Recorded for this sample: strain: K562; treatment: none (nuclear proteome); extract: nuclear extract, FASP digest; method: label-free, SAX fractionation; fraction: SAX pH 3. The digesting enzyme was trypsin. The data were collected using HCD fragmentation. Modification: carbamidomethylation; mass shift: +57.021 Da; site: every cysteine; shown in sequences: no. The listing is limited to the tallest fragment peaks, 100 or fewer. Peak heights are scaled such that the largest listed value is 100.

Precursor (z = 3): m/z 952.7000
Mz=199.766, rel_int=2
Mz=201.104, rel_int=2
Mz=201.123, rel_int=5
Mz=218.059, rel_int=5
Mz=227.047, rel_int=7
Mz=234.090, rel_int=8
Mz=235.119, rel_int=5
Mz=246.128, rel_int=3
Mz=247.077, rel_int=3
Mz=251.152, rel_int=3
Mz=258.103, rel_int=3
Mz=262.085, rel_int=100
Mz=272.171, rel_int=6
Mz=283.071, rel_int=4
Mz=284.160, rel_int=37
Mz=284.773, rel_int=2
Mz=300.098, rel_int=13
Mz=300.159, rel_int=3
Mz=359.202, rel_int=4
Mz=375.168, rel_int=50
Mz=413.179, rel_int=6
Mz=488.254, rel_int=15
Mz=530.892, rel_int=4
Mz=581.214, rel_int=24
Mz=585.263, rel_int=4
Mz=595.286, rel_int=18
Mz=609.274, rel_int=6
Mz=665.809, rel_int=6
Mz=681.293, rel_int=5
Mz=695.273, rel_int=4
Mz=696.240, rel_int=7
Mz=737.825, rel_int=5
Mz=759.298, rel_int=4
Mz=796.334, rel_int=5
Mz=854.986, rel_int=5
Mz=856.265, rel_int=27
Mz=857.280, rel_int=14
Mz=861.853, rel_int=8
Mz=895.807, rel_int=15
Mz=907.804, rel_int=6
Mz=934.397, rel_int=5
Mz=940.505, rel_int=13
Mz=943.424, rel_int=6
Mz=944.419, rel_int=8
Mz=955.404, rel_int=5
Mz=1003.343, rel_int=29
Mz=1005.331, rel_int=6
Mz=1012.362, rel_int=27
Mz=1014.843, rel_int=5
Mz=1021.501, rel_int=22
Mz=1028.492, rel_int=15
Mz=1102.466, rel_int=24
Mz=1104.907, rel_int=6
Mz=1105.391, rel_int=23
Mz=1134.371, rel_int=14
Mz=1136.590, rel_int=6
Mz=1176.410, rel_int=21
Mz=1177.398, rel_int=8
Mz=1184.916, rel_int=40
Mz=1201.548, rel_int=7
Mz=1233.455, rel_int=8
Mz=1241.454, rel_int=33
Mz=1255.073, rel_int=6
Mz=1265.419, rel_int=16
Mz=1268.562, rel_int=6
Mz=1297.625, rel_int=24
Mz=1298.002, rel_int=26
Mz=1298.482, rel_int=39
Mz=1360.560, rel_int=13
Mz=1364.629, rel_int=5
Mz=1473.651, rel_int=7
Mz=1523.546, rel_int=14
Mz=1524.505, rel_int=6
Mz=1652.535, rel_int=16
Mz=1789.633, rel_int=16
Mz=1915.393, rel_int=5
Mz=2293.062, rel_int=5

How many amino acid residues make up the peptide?
22 amino acid residues.

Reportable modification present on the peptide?
Nope.

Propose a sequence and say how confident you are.
TCIICGQPHHEEEMMFCDMCDR (99%)

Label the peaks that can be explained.
ion	m/z
internal CG	218.059
a2	234.090
internal PH	235.119
b2	262.085
b3	375.168
b4	488.254
y4	581.214
y5	696.240
internal PHHEEE	759.298
b13^2	796.334
y6	856.265
b14^2	861.853
y7	1003.343
y15^2	1012.362
y17^2	1104.907
y8	1134.371
y18-17^2	1176.410
y18^2	1184.916
y19^2	1241.454
y9	1265.419
y20^2	1298.002
y12	1652.535
y13	1789.633

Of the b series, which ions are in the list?
b2, b3, b4, b13 and b14.

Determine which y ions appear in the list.
y4, y5, y6, y7, y8, y9, y12, y13, y15, y17, y18, y19 and y20.

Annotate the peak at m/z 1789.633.
The peak at m/z 1789.633 is y13: the last 13 residues (HEEEMMFCDMCDR), charge 1+.